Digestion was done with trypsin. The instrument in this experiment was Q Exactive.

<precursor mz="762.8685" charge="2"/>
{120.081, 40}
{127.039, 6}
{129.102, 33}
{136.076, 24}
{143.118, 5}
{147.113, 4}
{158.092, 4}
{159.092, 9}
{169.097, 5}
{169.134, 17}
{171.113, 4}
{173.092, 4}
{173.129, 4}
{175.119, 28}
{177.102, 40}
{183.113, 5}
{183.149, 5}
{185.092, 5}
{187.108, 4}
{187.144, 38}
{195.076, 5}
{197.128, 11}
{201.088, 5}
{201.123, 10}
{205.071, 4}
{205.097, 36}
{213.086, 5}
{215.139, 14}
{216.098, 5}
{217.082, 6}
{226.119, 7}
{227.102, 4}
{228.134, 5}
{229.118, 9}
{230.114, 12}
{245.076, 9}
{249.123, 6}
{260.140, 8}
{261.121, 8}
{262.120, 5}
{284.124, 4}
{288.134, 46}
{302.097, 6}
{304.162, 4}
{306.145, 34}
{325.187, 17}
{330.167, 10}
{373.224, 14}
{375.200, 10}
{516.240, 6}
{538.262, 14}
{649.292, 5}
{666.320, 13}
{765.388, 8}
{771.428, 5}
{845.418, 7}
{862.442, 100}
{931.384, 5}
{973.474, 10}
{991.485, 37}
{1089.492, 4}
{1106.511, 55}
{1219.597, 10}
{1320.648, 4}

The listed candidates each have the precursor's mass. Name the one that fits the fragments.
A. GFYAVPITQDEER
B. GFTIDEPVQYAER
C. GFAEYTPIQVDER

Choice B (GFTIDEPVQYAER). Compare the matched b and y ions: 5 for A, 13 for B and 4 for C.

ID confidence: almost certain, 99%
Labelled peaks:
175.119	y1
304.162	y2
375.200	y3
538.262	y4
666.320	y5
765.388	y6
862.442	y7
991.485	y8
1106.511	y9
1219.597	y10
1320.648	y11
205.097	b2
306.145	b3
158.092	y1-NH3
649.292	y5-NH3
845.418	y7-NH3
973.474	y8-H2O
1089.492	y9-NH3
288.134	b3-H2O
516.240	b5-H2O
177.102	a2
169.134	int. PV-CO
173.092	int. AE-CO
187.144	int. TI-CO
197.128	int. PV
201.088	int. AE
201.123	int. ID-CO
215.139	int. TI
217.082	int. DE-CO
227.102	int. EP
228.134	int. VQ
229.118	int. ID
245.076	int. DE
249.123	int. FT
325.187	int. PVQ
330.167	int. TID
120.081	F immonium
136.076	Y immonium